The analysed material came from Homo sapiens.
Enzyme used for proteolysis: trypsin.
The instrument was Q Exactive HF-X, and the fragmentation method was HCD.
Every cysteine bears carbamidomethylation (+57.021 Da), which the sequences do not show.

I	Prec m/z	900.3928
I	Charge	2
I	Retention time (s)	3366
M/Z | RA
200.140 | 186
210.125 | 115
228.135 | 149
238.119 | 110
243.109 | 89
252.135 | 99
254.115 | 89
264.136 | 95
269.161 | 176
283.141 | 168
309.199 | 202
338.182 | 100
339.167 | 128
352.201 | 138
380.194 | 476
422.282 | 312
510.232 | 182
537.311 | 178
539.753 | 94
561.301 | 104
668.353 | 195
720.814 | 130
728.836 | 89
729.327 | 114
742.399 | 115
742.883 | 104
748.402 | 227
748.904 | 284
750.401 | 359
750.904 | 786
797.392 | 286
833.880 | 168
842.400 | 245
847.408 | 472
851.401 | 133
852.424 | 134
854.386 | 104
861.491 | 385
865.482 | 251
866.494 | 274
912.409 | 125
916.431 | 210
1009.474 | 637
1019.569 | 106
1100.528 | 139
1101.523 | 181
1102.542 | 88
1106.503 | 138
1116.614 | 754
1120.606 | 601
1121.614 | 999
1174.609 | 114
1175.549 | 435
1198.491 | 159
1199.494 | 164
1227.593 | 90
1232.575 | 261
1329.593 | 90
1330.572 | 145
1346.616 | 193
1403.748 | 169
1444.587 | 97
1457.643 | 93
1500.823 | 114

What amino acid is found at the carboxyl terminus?
R (arginine).

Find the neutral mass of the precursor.
Computed: 1798.771 Da. Method: (m/z − 1.00728) × 2.

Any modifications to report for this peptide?
Yes. Modification list: phosphorylation on S7 and a heavy SILAC label on R15.

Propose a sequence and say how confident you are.
QVQNGPS[+79.9663]PDEMDIQR[+6.0201] (confidence 99%)

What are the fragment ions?
a2 200.140, b2-H2O 210.125, b2 228.135, y2 309.199, b3-H2O 338.182, b3-NH3 339.167, y3 422.282, b5-NH3 510.232, y4 537.311, y9-H3PO4 2+ 539.753, y5 668.353, y6 797.392, prec-H3PO4 2+ 851.401, y8 1009.474, y10-H3PO4 1175.549, y11-H3PO4 1232.575, y12-H3PO4 1346.616, y12 1444.587

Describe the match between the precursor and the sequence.
Taking 900.3899 as the calculated m/z, the error equals +3.2 ppm.

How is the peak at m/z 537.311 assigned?
m/z 537.311: y4, the last 4 residues (DIQR), charge 1+.

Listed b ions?
b2.

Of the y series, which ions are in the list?
y2, y3, y4, y5, y6, y8 and y12.